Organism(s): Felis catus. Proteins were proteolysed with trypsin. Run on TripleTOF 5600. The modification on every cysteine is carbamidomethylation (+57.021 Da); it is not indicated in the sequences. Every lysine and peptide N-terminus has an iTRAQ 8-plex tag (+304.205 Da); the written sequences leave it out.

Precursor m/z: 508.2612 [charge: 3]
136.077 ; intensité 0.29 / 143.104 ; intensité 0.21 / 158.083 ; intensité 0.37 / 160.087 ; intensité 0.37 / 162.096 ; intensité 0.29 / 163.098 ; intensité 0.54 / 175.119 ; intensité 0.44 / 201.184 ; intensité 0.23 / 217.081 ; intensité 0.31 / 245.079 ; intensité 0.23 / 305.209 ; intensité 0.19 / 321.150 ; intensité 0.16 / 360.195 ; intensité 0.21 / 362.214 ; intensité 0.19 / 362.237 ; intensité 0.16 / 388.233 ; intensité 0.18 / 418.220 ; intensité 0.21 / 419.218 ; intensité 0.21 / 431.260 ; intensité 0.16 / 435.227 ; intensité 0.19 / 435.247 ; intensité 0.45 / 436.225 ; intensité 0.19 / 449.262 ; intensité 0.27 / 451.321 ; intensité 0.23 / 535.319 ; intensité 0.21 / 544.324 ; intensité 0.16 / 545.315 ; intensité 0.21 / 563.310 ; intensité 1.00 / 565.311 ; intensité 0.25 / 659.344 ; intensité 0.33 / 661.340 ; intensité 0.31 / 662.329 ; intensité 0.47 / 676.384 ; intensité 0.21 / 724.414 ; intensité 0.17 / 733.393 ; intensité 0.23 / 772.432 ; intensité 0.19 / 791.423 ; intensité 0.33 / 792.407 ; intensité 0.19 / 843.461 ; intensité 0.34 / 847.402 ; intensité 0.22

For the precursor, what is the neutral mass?
1521.762 Da, which is the difference m/z − 1.00728 multiplied by 3.

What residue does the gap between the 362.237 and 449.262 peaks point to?
Gap 87.025: serine (S), residue mass 87.032.

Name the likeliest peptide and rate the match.
GSNLDAPEPYR (prob. 0.99)

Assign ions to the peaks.
563.310 [b3]; 175.119 [y1]; 791.423 [b5]; 661.340 [y5]; 136.077 [immonium Y]; 449.262 [b2]; 847.402 [y7]; 535.319 [a3]; 676.384 [b4]; 435.227 [y3]; 321.150 [y2-NH3]; 362.237 [b1]; 431.260 [b2-H2O]

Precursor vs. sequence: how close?
By calculation the m/z is 508.2650, which means an error of -7.4 ppm.